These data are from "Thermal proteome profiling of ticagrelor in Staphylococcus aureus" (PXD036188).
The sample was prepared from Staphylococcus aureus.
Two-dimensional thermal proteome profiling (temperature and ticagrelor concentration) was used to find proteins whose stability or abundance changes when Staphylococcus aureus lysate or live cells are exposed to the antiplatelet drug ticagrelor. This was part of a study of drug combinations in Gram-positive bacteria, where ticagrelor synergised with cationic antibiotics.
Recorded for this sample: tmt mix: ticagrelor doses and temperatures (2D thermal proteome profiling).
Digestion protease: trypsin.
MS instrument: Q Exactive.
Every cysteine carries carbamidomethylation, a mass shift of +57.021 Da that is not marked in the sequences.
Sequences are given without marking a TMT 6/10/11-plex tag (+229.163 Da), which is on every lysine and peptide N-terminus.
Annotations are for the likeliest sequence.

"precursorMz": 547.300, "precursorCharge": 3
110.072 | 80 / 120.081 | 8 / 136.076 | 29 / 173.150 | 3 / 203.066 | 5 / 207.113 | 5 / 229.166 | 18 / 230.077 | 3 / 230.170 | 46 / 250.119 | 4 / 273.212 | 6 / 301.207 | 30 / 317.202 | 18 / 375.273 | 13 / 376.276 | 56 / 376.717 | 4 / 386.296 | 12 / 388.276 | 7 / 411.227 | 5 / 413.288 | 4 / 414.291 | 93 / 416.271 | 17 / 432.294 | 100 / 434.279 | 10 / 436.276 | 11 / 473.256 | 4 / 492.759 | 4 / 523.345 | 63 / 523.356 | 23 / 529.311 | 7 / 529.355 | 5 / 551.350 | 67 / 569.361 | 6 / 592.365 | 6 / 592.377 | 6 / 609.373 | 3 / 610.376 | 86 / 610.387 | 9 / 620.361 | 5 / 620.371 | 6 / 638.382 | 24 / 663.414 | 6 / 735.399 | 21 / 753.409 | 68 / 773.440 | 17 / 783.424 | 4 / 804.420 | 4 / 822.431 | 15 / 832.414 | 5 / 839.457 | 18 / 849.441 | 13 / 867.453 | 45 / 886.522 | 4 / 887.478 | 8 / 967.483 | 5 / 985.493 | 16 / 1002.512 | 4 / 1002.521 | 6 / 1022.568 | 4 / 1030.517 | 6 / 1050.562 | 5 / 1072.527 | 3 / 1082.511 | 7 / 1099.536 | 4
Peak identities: 376.28 [y1 +K], 523.35 [y2 +F], 610.38 [y3 +S], 773.44 [y4 +Y], 887.48 [y5 +N], 1002.51 [y6 +D], 301.21 [b1 +A], 414.29 [b2 +L], 551.35 [b3 +H], 638.38 [b4 +S], 753.41 [b5 +D], 867.45 [b6 +N], 1030.52 [b7 +Y], 592.37 [y3-H2O], 620.37 [b4-H2O], 735.40 [b5-H2O], 849.44 [b6-H2O], 1099.54 [b8-H2O], 273.21 [a1], 386.30 [a2], 523.36 [a3], 610.39 [a4], 839.46 [a6], 1002.52 [a7], 203.07 [int(SD)], 230.08 [int(DN)], 110.07 [imm(H)], 120.08 [imm(F)], 136.08 [imm(Y)], 230.17 [intact tag]
Match: ALHSDNYSFK
ID confidence: secure, 99%
Modifications: only the fixed ones
Elemental formula: C69[13C]8H116N16[15N]2O21
Explained intensity: 72%
Bonds covered: 9 of 9
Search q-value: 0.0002
Species: Staphylococcus aureus
Neutral mass: 1638.878 Da
Order not fixed by the main ion series: none